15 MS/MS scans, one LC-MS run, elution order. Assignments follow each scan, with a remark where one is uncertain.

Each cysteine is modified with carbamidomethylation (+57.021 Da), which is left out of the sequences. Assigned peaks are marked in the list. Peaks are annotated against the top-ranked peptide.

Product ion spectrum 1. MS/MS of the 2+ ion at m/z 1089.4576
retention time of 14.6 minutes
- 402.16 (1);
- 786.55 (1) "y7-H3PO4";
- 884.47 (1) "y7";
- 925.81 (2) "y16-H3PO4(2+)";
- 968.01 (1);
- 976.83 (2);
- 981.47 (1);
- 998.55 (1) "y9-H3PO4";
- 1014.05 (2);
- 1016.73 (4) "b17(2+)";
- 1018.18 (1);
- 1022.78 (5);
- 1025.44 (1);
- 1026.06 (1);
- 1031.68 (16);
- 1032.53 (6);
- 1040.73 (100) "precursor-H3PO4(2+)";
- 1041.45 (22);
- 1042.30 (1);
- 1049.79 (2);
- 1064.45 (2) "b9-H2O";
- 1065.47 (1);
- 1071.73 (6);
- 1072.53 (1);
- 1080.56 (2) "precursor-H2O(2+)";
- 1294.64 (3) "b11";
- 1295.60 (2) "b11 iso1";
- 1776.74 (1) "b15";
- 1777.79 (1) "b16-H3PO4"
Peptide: VMHTQCHSTPDS[+79.9663]AEDVRK
ID confidence: 0.85
Monoisotopic mass: 2176.9031 Da; Precursor mass error: -1.1 ppm; Matched intensity: 64%; Precursor neutral mass: 2176.901 Da; Order not fixed by the main ion series: V1-D11, S12-D15, V16-R17

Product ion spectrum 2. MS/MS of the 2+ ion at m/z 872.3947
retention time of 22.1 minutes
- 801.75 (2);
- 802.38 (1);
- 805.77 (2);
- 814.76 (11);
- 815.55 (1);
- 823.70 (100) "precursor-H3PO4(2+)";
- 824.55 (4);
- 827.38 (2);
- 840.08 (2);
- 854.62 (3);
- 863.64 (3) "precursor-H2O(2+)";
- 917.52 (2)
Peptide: RLSS[+79.9663]TSDIEEKENR
ID confidence: 0.20
Next best: RLS[+79.9663]STSDIEEKENR, 0.15; RLSSTS[+79.9663]DIEEKENR, 0.15; RLSST[+79.9663]SDIEEKENR, 0.05
Precursor neutral mass: 1742.775 Da

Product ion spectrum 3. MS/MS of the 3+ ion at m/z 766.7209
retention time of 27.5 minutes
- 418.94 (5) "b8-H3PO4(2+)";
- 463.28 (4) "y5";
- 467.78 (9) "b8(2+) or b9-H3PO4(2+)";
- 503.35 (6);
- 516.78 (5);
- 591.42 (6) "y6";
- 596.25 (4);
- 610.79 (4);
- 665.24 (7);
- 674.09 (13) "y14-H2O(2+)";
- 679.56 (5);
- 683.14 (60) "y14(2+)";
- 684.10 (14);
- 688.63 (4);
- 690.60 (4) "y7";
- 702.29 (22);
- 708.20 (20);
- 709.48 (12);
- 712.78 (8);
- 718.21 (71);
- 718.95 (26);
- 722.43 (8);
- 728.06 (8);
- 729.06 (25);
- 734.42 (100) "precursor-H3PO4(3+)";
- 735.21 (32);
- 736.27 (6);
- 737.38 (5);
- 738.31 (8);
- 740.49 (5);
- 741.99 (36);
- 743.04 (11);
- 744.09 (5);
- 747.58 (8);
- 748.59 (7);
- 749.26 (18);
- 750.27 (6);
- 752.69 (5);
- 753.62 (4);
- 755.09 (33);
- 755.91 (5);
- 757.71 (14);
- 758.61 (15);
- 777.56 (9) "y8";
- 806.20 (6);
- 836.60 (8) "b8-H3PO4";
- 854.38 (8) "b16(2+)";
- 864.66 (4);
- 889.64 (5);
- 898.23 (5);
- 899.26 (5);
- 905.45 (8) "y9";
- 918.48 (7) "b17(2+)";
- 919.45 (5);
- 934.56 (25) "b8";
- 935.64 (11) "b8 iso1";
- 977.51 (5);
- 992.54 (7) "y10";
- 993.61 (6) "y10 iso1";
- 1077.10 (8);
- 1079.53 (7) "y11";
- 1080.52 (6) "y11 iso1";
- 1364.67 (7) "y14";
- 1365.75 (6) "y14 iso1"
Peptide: KRAS[+79.9663]LVAQPSTSSQSVQTSGAK
ID confidence: 0.90
Monoisotopic mass: 2297.1377 Da; Precursor mass error: +1.4 ppm; Matched intensity: 38%; Precursor neutral mass: 2297.141 Da; Order not fixed by the main ion series: K1-Q8, P9-T11, T18-K22

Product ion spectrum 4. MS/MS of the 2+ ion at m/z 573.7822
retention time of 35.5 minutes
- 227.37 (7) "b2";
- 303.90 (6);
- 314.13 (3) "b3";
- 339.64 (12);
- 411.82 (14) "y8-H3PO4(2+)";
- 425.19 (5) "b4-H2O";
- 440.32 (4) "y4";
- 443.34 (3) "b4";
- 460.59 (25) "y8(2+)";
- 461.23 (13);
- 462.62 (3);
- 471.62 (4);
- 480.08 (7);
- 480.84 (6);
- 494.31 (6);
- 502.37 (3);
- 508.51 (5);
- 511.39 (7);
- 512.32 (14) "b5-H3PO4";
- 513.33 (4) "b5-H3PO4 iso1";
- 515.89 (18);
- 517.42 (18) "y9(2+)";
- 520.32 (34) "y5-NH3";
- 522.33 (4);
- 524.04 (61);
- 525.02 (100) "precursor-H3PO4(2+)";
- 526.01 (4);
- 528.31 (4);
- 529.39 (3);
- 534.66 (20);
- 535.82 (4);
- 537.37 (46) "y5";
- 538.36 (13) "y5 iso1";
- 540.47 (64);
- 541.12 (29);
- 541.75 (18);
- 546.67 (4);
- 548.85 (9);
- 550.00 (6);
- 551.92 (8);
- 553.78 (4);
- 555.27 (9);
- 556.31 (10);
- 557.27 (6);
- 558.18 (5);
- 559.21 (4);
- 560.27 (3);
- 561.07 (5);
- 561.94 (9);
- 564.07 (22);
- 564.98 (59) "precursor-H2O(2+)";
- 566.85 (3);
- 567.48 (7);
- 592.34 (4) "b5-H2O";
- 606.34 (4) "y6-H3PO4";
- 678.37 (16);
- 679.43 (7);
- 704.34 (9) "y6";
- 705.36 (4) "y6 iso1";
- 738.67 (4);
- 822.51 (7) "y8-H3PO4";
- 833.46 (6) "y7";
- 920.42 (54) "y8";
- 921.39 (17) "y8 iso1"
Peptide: ILSES[+79.9663]PPPAR
ID confidence: 0.99
Monoisotopic mass: 1145.5482 Da; Precursor mass error: +1.4 ppm; Matched intensity: 51%; Precursor neutral mass: 1145.550 Da; Order not fixed by the main ion series: P7-R10

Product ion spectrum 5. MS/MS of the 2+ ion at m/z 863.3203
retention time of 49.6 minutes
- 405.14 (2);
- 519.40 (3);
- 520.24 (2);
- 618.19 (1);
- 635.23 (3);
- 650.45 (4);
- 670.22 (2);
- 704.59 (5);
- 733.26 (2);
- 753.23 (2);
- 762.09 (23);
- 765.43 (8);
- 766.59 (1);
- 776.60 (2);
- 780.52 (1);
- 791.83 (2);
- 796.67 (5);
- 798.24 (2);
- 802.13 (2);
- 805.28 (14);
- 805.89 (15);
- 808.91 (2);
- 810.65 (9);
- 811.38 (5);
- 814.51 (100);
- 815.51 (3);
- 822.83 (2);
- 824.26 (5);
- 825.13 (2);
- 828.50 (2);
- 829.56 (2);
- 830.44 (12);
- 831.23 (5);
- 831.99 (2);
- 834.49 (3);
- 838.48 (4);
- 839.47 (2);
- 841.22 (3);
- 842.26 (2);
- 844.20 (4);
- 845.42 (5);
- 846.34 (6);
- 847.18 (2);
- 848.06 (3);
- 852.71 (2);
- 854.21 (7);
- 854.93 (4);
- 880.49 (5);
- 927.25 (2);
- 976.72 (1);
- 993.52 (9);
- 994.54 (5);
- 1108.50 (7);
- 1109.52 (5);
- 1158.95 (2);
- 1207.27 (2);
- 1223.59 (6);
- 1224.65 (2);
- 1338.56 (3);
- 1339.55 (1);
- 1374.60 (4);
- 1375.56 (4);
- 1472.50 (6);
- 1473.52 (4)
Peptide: no reliable match
Precursor neutral mass: 1724.626 Da

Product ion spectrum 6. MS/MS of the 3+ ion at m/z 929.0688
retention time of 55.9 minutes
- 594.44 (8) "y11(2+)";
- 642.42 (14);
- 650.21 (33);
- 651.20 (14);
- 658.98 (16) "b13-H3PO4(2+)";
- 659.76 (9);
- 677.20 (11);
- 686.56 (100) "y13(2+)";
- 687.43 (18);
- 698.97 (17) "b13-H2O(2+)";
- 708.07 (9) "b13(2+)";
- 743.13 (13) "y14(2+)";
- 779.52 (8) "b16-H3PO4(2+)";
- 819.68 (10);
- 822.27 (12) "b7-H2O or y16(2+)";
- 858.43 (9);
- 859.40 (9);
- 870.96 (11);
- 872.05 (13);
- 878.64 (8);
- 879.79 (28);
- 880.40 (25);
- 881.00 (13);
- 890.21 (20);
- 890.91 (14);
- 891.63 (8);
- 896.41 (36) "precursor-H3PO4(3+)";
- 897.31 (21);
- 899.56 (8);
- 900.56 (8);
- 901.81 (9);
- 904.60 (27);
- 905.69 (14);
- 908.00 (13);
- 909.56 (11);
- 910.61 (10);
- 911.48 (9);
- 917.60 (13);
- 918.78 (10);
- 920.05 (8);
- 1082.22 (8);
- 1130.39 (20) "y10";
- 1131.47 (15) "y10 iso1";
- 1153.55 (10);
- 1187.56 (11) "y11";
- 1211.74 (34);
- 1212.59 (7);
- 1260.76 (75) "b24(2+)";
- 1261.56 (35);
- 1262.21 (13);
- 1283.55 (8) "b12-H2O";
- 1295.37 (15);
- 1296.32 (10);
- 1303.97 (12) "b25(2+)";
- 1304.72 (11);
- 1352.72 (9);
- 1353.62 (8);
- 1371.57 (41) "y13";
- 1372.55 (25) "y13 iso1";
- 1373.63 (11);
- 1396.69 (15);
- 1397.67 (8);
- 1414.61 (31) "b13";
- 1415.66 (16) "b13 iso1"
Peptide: SRTLS[+79.9663]QSSESGTLPSGPPGHTM[+15.9949]EVSC
ID confidence: 0.25
Next best: SRTLSQS[+79.9663]SESGTLPSGPPGHTM[+15.9949]EVSC, 0.15; SRTLSQSS[+79.9663]ESGTLPSGPPGHTM[+15.9949]EVSC, 0.15; S[+79.9663]RTLSQSSESGTLPSGPPGHTM[+15.9949]EVSC, 0.10
Precursor neutral mass: 2784.185 Da

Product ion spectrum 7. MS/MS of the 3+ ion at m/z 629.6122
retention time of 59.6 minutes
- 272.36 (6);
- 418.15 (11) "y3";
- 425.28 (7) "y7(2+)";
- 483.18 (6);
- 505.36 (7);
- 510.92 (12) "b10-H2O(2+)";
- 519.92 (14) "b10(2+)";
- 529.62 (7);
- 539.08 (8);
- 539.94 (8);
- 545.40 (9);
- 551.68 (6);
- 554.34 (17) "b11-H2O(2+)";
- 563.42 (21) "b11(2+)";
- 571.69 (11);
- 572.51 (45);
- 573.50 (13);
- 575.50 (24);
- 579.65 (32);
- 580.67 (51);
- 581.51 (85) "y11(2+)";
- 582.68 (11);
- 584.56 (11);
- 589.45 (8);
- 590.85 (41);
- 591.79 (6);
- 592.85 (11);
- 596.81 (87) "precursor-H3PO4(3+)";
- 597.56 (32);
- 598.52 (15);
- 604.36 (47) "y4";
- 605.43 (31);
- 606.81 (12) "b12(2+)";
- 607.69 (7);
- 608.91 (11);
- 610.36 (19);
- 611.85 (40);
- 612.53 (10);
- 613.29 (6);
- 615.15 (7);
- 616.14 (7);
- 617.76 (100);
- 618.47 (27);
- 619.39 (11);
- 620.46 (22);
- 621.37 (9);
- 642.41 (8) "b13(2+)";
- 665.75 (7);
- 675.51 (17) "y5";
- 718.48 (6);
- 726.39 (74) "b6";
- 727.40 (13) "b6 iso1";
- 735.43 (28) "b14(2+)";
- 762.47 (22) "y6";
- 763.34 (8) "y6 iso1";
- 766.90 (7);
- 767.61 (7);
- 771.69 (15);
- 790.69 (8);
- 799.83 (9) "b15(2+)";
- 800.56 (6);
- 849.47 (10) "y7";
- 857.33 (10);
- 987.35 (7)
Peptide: RSS[+79.9663]PAFPGGTSSAWENR
ID confidence: 0.75
Next best: RS[+79.9663]SPAFPGGTSSAWENR, 0.20; RSSPAFPGGT[+79.9663]SSAWENR, 0.05
Precursor neutral mass: 1885.815 Da

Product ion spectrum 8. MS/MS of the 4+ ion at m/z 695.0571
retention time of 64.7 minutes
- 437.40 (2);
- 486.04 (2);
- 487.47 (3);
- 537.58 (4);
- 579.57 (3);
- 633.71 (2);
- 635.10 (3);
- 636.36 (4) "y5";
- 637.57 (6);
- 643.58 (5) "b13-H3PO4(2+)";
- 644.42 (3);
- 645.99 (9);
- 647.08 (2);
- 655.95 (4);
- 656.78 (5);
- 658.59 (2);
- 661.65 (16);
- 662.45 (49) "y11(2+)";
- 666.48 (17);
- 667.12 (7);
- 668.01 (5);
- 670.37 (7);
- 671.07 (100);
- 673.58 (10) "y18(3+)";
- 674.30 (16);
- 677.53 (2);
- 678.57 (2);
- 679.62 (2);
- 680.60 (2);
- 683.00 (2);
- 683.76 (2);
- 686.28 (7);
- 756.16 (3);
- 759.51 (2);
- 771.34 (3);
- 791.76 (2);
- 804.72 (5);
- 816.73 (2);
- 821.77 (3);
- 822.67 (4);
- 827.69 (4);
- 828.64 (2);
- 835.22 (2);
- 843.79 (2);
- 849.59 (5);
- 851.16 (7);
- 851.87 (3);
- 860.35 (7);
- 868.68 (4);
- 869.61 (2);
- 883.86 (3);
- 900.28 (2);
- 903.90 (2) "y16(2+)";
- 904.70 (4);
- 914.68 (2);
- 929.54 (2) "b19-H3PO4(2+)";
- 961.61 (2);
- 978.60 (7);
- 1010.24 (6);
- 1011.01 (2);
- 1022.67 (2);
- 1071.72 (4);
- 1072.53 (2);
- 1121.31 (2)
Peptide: KAS[+79.9663]TGPHPDAPEDAGADEEWVFDKK
ID confidence: 0.70
Next best: KAST[+79.9663]GPHPDAPEDAGADEEWVFDKK, 0.25
Precursor neutral mass: 2776.199 Da

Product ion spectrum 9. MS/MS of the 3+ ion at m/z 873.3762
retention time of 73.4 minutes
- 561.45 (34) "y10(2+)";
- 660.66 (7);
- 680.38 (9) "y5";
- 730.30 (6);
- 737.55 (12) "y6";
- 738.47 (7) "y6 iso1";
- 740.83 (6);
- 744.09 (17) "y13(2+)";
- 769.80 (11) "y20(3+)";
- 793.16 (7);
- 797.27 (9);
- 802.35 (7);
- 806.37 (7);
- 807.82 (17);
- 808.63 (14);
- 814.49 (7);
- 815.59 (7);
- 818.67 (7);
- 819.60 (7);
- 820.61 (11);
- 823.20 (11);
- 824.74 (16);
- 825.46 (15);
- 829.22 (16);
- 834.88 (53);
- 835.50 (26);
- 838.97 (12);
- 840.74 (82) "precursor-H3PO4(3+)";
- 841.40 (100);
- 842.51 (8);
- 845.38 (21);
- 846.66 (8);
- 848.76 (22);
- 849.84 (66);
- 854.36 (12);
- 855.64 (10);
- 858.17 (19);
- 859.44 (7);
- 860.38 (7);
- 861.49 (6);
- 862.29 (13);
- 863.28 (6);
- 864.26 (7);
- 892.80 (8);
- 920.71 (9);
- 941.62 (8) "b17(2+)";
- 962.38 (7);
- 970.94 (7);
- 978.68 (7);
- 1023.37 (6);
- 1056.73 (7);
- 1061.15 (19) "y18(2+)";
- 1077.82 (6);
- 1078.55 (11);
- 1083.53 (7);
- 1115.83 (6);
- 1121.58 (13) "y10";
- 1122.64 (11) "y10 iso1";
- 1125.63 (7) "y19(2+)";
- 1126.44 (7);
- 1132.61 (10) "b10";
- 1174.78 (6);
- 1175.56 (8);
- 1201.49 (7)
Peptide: [-17.0265]-QSLGES[+79.9663]PRTLS[+79.9663]PTPSAEGYQDVR
ID confidence: 0.35
Next best: [-17.0265]-QSLGES[+79.9663]PRTLSPTPS[+79.9663]AEGYQDVR, 0.10; [-17.0265]-QSLGES[+79.9663]PRTLSPT[+79.9663]PSAEGYQDVR, 0.10; [-17.0265]-QSLGESPRTLS[+79.9663]PT[+79.9663]PSAEGYQDVR, 0.05
Precursor neutral mass: 2617.107 Da

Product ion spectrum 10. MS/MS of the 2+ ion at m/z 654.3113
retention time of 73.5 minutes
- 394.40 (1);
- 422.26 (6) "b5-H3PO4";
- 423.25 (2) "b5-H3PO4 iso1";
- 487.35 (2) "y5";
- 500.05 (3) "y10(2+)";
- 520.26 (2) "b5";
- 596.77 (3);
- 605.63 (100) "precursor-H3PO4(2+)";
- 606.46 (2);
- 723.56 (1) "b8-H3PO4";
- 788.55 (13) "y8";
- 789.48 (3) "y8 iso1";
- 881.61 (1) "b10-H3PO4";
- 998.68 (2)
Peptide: AS[+79.9663]APLPGFSAPGR
ID confidence: 0.90
Monoisotopic mass: 1306.6071 Da; Precursor mass error: +0.7 ppm; Matched intensity: 94%; Precursor neutral mass: 1306.608 Da; Order not fixed by the main ion series: A1-A3, P4-L5, P6-F8, S9-R13

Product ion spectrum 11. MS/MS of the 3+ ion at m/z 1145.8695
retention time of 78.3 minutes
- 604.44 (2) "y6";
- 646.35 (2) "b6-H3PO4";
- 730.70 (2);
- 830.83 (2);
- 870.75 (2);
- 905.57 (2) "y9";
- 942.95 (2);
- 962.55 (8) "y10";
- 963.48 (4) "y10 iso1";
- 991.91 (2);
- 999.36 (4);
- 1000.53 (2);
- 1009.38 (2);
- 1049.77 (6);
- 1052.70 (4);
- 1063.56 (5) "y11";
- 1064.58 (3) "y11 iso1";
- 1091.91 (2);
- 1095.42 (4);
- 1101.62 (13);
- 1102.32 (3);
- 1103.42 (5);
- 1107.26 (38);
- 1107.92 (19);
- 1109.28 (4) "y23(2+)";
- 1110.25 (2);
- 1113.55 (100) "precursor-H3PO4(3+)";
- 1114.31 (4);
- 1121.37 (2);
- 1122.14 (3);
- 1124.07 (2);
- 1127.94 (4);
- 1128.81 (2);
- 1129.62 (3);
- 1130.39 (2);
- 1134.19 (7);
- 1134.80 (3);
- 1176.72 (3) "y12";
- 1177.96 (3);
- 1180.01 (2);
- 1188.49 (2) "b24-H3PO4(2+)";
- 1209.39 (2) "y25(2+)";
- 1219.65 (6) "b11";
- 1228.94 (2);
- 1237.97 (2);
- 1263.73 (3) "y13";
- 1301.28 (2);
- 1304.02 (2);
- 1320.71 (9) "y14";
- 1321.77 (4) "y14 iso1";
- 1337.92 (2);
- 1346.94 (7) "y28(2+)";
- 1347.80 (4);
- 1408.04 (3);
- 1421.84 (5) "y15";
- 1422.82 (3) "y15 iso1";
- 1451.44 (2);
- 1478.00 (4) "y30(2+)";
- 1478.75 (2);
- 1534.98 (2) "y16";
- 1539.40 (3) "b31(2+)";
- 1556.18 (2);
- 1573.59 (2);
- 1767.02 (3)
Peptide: ARSS[+79.9663]FDSSTAENHSLSGSLTGSLTGSTLSSASPR
ID confidence: 0.30
Next best: ARS[+79.9663]SFDSSTAENHSLSGSLTGSLTGSTLSSASPR, 0.30; ARSSFDS[+79.9663]STAENHSLSGSLTGSLTGSTLSSASPR, 0.10; ARSSFDSS[+79.9663]TAENHSLSGSLTGSLTGSTLSSASPR, 0.05
Precursor neutral mass: 3434.587 Da

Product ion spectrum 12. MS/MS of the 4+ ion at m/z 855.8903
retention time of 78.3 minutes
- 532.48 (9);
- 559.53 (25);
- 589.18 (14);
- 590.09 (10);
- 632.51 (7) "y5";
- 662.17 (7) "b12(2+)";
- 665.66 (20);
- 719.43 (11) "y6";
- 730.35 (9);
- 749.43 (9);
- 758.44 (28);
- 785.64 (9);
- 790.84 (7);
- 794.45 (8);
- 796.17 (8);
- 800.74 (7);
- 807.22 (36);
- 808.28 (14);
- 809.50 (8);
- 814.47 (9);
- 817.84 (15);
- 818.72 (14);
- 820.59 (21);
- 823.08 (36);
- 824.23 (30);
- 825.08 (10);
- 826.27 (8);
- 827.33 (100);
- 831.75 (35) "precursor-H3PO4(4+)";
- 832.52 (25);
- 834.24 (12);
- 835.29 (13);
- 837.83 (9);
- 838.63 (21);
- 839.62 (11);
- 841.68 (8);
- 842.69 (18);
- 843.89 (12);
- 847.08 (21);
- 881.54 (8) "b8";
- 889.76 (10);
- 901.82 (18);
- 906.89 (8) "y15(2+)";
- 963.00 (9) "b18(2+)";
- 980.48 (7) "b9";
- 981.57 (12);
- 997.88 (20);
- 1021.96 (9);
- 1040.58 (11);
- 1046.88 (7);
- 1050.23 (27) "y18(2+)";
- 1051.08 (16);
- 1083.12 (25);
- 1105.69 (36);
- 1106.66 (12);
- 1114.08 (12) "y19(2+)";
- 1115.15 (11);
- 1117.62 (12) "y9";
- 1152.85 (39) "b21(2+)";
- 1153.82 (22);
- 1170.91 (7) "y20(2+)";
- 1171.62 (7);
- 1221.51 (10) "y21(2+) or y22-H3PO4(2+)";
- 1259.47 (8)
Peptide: HQCTSGPIVTLQGNDKSTS[+79.9663]PDPDWSSQLER
ID confidence: 0.75
Next best: HQCTSGPIVTLQGNDKS[+79.9663]TSPDPDWSSQLER, 0.05; HQCTSGPIVT[+79.9663]LQGNDKSTSPDPDWSSQLER, 0.05
Precursor neutral mass: 3419.532 Da

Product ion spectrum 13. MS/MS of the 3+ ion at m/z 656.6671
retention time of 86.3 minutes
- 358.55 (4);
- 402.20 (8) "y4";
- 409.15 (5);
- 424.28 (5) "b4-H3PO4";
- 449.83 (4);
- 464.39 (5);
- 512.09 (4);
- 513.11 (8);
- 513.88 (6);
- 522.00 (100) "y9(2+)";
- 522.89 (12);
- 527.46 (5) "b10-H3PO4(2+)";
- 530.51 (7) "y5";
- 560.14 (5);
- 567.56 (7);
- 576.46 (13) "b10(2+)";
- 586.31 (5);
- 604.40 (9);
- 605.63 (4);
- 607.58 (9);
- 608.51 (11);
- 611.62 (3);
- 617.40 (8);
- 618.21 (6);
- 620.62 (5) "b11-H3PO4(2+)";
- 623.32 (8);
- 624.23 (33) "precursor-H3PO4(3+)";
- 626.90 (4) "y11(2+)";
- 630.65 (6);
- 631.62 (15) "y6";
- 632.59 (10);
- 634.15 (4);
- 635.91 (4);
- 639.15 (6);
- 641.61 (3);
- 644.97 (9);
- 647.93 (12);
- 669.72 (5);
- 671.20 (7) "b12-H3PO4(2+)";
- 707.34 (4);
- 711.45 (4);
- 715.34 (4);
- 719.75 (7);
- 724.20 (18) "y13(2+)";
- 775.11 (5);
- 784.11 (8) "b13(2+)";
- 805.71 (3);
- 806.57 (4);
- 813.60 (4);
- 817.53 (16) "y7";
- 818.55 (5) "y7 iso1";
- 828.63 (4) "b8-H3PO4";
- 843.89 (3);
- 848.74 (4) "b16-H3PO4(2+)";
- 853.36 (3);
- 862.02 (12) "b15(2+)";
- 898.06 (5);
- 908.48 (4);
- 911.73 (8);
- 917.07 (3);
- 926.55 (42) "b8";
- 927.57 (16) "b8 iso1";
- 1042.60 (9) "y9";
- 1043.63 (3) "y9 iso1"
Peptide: RTPS[+79.9663]PPPLPQWTQGVAR
ID confidence: 0.75
Next best: RT[+79.9663]PSPPPLPQWTQGVAR, 0.25
Precursor neutral mass: 1966.979 Da

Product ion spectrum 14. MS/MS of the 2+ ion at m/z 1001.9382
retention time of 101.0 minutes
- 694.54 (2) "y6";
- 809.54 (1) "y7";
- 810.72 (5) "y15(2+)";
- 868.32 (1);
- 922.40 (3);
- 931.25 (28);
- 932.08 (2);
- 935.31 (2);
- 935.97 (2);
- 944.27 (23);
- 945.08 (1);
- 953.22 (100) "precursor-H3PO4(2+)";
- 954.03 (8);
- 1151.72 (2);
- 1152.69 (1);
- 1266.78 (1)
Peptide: TS[+79.9663]DSHEDAGTLDFSSLLK
ID confidence: 0.50
Next best: T[+79.9663]SDSHEDAGTLDFSSLLK, 0.20; TSDS[+79.9663]HEDAGTLDFSSLLK, 0.15
Precursor neutral mass: 2001.862 Da

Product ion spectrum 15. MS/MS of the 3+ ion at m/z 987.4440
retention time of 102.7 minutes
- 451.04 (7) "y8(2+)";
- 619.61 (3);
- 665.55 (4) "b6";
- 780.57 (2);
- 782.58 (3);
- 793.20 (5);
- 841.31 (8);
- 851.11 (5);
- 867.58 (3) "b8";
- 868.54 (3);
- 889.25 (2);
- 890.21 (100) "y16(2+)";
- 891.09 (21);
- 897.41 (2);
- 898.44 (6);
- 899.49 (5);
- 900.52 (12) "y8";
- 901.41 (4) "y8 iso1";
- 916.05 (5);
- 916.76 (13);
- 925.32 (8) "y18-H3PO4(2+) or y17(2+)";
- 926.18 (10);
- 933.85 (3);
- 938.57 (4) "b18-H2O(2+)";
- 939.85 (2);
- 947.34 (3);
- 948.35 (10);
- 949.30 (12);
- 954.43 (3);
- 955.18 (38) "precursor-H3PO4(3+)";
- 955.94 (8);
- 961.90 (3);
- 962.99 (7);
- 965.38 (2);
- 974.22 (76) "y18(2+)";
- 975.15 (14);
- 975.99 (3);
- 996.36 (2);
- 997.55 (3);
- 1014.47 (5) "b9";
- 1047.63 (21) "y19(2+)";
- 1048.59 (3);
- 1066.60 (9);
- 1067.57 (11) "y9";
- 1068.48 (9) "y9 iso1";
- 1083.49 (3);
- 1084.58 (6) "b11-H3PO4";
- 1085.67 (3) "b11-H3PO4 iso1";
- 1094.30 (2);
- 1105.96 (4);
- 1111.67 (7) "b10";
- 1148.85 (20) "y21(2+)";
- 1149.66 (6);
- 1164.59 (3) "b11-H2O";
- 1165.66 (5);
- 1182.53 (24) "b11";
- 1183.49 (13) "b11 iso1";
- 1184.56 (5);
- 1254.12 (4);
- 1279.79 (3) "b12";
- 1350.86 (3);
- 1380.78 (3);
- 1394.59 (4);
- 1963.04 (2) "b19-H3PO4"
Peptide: SVTS[+79.9663]PISDFPAPPPYSAVS[+79.9663]PPPEAFSR
ID confidence: 0.65
Next best: S[+79.9663]VTSPISDFPAPPPYSAVS[+79.9663]PPPEAFSR, 0.15; SVT[+79.9663]SPISDFPAPPPYSAVS[+79.9663]PPPEAFSR, 0.05
Precursor neutral mass: 2959.310 Da

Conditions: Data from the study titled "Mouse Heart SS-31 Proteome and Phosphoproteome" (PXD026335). Taxon: Mus musculus. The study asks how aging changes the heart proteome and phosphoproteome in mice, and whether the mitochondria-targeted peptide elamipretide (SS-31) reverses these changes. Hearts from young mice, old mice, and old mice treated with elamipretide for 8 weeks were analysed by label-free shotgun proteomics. Conditions of this sample: material: heart; extract: phosphopeptide enrichment (Fe-IMAC); method: LTQ Orbitrap Velos, CID ion trap MS/MS. Proteins were subjected to digestion with trypsin. For these spectra the fragmentation method was CID. Expect fragment mass errors of up to 0.5 m/z.